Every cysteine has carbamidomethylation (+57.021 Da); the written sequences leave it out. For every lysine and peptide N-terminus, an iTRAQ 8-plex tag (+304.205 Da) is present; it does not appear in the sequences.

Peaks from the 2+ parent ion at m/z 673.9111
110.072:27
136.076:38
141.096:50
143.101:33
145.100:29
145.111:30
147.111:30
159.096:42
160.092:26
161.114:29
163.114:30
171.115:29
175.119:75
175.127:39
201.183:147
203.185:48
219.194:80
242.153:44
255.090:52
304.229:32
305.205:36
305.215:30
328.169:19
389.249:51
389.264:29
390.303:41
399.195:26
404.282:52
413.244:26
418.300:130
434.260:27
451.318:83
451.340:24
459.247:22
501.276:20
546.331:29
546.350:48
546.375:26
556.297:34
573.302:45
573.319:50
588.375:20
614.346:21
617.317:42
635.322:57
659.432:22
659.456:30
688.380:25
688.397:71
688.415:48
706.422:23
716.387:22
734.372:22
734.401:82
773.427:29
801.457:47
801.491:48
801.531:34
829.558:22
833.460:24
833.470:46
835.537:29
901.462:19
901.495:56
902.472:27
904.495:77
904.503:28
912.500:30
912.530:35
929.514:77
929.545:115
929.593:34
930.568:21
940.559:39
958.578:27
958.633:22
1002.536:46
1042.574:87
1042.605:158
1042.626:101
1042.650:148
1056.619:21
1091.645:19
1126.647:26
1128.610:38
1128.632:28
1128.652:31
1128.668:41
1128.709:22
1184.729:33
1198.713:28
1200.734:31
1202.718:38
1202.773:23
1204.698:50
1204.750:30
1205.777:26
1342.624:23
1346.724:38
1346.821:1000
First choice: LQIGLELTR
Chance of being right: 90%
Alternatives: none found
Precursor error: -11.8 ppm | Intensity explained: 34%
Fragment matches:
- y1, 175.119
- y3, 389.249
- y6, 688.397
- y7, 801.491
- y8, 929.545
- b1, 418.300
- b2, 546.350
- b3, 659.432
- b5, 829.558
- b6, 958.578
- y4-NH3, 501.276
- y5-NH3, 614.346
- y8-NH3, 912.500
- b6-H2O, 940.559
- a1, 390.303
- parent, 1346.821
Probable second peptide in the scan: EGGSVVALTGAVTPPGFR, charge 3, m/z 673.70; its peaks: b5 734.401, y7 773.427, b6 833.470, y9 901.495, b7 904.503, y10 1002.536

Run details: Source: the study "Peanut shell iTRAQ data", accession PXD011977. organism=Arachis hypogaea. Recorded for this sample: run type: fraction series; material: shell; extract: high-pH reversed-phase peptide fraction; itraq channels: mixed treatment conditions. For digestion, trypsin was used. These spectra were measured on TripleTOF 5600.